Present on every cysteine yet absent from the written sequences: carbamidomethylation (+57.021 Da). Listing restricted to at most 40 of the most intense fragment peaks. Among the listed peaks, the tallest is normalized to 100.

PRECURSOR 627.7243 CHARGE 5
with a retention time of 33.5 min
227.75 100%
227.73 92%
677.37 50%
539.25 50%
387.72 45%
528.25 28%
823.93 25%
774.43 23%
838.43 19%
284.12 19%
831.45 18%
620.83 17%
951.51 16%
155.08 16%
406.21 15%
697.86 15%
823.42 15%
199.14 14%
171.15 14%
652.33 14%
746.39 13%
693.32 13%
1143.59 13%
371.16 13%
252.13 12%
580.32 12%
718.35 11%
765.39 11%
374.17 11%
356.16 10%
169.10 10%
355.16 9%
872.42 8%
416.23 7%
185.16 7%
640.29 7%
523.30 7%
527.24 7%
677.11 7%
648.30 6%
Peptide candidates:
#1 VVTPPAASDIPADSPAPGPPGPPGSAGPPGPPGPR [probable, 90%]
Modifications: none; Theoretical neutral mass: 3133.5833 Da; Matched intensity: 54%; Bonds covered: 13 of 34; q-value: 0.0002; Precursor neutral mass: 3133.585 Da; Stretches of unproven order: T3-D9, P11-A16, P17-G18, P20-G21, P23-A26, P31-R35
Annotated peaks: 523.30 [y5], 580.32 [y6], 677.37 [y7], 774.43 [y8], 387.72 [y8(2+)], 831.45 [y9], 416.23 [y9(2+)], 1143.59 [y13], 620.83 [y14(2+)], 697.86 [y16(2+)], 746.39 [y17(2+)], 823.42 [y19(2+)], 199.14 [b2], 838.43 [b9], 951.51 [b10], 171.15 [a2], 252.13 [internal PGP], 284.12 [internal PAD], 371.16 [internal PADS], 406.21 [internal PGPPG], 539.25 [internal PPAASD], 823.93 [y19(2+) iso1]

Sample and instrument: Digestion was done with trypsin. The experiment used HCD for fragmentation.